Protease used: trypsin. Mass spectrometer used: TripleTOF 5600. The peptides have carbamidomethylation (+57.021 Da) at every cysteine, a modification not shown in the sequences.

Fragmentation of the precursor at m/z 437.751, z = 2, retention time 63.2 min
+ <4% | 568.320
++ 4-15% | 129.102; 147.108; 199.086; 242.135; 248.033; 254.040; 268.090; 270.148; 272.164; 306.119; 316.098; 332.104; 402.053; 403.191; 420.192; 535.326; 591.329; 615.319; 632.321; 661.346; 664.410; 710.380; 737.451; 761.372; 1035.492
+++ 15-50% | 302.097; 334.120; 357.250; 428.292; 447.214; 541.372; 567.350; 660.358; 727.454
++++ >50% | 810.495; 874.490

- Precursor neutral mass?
  From (m/z − 1.00728) × 2 we get 873.487 Da.

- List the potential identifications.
  M[Oxidation]WLAPIK
ID confidence: 98%
Runners-up: none

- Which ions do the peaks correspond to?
  129.102 y1-H2O+, 334.120 b2+, 357.250 y3+, 428.292 y4+, 447.214 b3+, 541.372 y5+, 710.380 b6-H2O+, 727.454 y6+, 874.490 parent+

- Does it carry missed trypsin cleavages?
  Count: 0.

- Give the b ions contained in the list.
  b2 and b3.